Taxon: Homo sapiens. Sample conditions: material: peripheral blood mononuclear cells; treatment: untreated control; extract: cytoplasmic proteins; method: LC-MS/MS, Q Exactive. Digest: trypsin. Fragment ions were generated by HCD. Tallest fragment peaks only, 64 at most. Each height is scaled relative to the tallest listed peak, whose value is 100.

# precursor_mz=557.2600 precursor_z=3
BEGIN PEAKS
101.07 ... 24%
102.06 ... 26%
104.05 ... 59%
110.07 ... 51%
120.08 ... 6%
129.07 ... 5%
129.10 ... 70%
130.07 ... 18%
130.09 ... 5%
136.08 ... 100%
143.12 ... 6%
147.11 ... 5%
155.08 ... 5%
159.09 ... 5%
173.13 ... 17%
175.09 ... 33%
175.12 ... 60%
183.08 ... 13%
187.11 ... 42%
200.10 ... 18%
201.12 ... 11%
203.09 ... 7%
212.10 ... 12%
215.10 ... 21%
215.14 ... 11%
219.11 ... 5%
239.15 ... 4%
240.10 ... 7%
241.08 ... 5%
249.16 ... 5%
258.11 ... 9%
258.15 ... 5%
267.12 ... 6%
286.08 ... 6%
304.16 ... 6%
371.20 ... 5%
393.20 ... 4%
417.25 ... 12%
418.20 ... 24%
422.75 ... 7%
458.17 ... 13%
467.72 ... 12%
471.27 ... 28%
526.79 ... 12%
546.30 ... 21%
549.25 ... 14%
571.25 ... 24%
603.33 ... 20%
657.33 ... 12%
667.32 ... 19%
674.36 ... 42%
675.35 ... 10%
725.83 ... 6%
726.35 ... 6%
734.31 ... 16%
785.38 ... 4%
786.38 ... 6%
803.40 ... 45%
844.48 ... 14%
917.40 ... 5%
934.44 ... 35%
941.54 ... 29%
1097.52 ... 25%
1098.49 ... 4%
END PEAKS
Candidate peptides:
* MAQELYMEQKNER (99%)
Formula: C69H112N20O24S2 | Explained intensity: 49% | Protein: Eukaryotic translation initiation factor 3 subunit B (EIF3B, P55884) | Location: 763-775 | Observed mass: 1668.758 Da | Order taken from the database: M1-A2, Q3-L5
Peak identities:
175.12	y1
304.16	y2
418.20	y3
546.30	y4
674.36	y5
803.40	y6
934.44	y7
467.72	y7++
549.25	y8++
203.09	b2
657.33	y5-NH3
785.38	y6-H2O
786.38	y6-NH3
393.20	y6-H2O++
725.83	y11-NH3++
175.09	a2
200.10	internal AQ
240.10	internal QE-H2O
258.11	internal QE
101.07	imm Q
102.06	imm E
104.05	imm M
136.08	imm Y